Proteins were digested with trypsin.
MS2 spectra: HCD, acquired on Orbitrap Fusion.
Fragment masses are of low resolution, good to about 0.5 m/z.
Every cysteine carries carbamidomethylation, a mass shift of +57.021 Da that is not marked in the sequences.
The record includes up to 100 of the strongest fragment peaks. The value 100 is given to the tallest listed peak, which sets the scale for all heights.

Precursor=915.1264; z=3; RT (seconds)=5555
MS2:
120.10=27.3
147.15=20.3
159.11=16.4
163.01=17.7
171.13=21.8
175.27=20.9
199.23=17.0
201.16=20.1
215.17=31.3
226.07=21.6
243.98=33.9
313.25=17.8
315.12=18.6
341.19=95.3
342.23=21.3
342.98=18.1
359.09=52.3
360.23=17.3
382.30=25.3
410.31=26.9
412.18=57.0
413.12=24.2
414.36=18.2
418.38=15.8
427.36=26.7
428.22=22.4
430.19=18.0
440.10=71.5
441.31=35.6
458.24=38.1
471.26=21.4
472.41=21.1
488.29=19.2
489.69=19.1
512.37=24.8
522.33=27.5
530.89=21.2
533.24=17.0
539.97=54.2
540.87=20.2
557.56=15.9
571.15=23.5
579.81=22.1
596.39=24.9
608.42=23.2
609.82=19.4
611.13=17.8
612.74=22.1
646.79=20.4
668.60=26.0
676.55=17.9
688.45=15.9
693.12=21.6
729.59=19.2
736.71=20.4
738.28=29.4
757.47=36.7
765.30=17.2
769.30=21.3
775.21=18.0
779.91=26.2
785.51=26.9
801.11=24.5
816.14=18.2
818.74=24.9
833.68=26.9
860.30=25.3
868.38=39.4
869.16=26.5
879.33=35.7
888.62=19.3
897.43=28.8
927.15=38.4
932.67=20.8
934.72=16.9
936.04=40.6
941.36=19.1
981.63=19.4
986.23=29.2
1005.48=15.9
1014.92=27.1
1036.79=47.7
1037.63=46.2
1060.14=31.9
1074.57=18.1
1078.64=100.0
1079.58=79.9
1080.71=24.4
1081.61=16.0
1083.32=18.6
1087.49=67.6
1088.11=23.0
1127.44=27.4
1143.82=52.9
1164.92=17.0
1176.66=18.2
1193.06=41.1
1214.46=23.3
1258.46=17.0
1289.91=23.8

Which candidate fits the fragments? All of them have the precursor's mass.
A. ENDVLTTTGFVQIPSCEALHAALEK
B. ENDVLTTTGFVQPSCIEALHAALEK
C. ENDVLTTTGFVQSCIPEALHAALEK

Choice C, ENDVLTTTGFVQSCIPEALHAALEK.

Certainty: 99%
Peak annotations:
120.10 → immonium F
147.15 → y1+
226.07 → b2-H2O+
243.98 → b2+
341.19 → b3-H2O+
359.09 → b3+
360.23 → b3+ isotope
458.24 → b4+
539.97 → y10++ or b10++
571.15 → b5+
668.60 → y6+
676.55 → y12++
833.68 → y15++ or b15++
981.63 → y9+
986.23 → y18++
1036.79 → y19++
1078.64 → y10+ or b10+
1087.49 → y20++
1143.82 → y21++
1193.06 → y22++